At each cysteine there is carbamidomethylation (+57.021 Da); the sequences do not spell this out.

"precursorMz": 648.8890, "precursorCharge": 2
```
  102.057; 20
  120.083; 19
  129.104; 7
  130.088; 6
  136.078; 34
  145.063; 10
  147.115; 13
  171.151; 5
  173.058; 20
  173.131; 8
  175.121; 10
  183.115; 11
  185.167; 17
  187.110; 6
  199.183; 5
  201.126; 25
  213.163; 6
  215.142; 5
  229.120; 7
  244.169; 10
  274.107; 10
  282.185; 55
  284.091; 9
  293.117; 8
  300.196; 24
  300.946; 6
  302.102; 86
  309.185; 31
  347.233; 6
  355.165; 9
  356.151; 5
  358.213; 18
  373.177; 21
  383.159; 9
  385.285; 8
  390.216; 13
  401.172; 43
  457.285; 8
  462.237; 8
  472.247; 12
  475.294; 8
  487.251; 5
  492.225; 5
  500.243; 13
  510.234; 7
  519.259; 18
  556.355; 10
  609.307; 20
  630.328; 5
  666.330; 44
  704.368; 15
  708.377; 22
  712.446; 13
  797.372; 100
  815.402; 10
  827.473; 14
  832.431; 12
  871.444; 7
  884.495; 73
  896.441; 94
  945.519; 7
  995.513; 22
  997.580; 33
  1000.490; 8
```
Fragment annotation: 884.495 y(9) | 282.185 b(3)-18 | 997.580 y(10) | 201.126 b(2) | 300.196 b(3) | 358.213 y(3) | 827.473 y(8) | 712.446 y(7) | 147.115 y(1) | 183.115 b(2)-18 | 244.169 y(2) | 556.355 y(5) | 173.131 a(2) | 457.285 y(4) | 129.104 y(1)-18 | 130.088 y(1)-17
Best hit: ISVIGN(+0.98)GVVVNPK
Posterior probability: 0.99
Modifications: deamidation on N6; Chemical formula: C58H101N15O18; Calculated mass: 1295.7449 Da; Explained intensity: 27%; Bonds covered: 10 of 12; Precursor neutral mass: 1295.763 Da; Residues whose order the peaks leave open: I1-S2, G7-V8

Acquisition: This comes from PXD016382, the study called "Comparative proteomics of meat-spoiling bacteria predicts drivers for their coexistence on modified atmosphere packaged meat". Experimental condition: material: bacterial cells; medium: meat simulation medium; time: exponential growth phase. Enzyme: trypsin. Data were collected with HCD fragmentation on Q Exactive HF-X.